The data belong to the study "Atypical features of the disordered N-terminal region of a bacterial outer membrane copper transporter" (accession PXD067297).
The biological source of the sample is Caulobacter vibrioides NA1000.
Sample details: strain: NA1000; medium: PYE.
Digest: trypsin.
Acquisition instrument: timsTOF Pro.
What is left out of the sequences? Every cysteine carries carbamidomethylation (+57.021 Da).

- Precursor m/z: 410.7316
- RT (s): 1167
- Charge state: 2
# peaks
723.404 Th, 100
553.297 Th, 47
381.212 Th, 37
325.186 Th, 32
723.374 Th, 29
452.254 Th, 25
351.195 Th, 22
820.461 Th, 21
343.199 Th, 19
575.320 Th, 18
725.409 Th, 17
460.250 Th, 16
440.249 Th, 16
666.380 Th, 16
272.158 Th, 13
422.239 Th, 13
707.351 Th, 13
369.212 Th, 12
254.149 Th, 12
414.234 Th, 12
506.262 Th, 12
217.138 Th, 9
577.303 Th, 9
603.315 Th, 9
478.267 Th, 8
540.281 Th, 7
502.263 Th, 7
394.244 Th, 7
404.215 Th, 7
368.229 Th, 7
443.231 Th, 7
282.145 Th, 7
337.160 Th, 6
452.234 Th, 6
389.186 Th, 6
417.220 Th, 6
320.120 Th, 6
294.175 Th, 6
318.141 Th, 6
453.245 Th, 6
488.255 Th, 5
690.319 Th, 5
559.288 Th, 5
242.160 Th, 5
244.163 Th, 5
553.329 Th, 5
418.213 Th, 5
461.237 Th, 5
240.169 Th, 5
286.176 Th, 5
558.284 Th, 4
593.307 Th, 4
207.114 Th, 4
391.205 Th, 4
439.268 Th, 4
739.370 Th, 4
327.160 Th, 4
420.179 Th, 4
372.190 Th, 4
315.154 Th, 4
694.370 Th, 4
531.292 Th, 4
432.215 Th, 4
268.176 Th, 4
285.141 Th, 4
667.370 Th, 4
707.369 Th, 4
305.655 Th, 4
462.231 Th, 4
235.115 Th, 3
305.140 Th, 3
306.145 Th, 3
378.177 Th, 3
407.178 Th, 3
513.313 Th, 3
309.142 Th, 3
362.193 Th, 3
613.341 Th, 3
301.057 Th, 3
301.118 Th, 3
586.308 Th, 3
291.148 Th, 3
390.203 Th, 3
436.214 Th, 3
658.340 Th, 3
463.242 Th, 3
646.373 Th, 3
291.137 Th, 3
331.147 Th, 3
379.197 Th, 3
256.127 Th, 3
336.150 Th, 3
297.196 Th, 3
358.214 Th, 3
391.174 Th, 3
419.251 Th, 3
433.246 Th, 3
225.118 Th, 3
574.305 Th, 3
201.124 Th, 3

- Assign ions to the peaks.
  y3 at 381.212, y4 at 452.254, y5 at 553.297, y6 at 666.380, y7 at 723.404, b4 at 369.212, b5 at 440.249, b6 at 603.315, y2-NH3 at 201.124, y6-NH3²⁺ at 325.186, b5-H2O at 422.239, a3 at 240.169, a6 at 575.320, int. GLT-H2O at 254.149, int. GLT at 272.158, int. LTA at 286.176, int. AYA at 306.145, int. GLTA at 343.199

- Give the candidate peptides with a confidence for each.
  PGLTAYAK
ID confidence: very strong
Alternative assignments: none close

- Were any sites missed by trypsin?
  Missed cleavages: none.

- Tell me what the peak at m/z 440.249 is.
  The signal at m/z 440.249 corresponds to b5, namely the first 5 residues (PGLTA), charge 1+.

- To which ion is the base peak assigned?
  The peak at m/z 723.404 is y7: the last 7 residues (GLTAYAK), charge 1+.